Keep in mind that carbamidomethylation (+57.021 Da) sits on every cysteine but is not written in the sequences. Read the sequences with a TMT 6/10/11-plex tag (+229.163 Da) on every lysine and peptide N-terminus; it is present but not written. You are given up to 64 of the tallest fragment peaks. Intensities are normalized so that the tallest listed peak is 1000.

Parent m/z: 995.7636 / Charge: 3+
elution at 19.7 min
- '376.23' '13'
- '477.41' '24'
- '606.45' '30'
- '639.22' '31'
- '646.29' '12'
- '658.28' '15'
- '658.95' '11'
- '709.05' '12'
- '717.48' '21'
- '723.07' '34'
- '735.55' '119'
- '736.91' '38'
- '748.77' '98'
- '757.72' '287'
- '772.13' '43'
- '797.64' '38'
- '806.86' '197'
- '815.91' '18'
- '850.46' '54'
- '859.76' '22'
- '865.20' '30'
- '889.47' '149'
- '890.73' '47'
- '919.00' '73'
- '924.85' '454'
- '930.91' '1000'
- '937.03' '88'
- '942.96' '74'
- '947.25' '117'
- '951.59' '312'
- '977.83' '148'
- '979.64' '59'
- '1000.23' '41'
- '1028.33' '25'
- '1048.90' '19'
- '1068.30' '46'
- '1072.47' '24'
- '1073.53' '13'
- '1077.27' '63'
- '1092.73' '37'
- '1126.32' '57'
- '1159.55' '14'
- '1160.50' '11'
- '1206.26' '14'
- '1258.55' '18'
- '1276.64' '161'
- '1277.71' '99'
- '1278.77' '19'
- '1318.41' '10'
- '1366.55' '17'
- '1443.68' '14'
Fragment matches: 477.41 (y2); 606.45 (y3); 735.55 (y4); 850.46 (y5); 979.64 (y6); 1092.73 (y7); 1276.64 (y9); 1443.68 (y10); 865.20 (y12^2+); 889.47 (b6); 772.13 (b11^2+); 947.25 (b14^2+); 717.48 (y4-H2O); 942.96 (y14-H3PO4^2+); 1000.23 (y15-H3PO4^2+); 1072.47 (b8-H2O); 1159.55 (b9-H3PO4); 723.07 (b11-H3PO4^2+); 1077.27 (b17-H3PO4^2+); 1160.50 (b9-H3PO4 M+1); 1277.71 (y9 M+1)
Plausible peptides:
1) NSSQQDNSS(ph)RES(ph)PSLEDEETK [tentative, 55%]
2) NSSQQDNS(ph)SRES(ph)PSLEDEETK [tentative, 40%]
Measured neutral mass: 2984.269 Da

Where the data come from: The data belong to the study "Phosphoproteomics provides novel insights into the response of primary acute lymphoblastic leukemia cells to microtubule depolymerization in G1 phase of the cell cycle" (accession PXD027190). The biological source of the sample is Homo sapiens. Conditions of this sample: strain: ALL-5 primary acute lymphoblastic leukemia cells; material: cells (G1 phase, elutriated); health: acute lymphoblastic leukemia; medium: Iscove's Modified Dulbecco's Medium with supplements; extract: phosphopeptide enriched (TiO2 and Fe-NTA). Proteins were digested with trypsin. Run on Orbitrap Fusion Lumos. Fragments were measured at unit resolution, so match them within 0.5 m/z.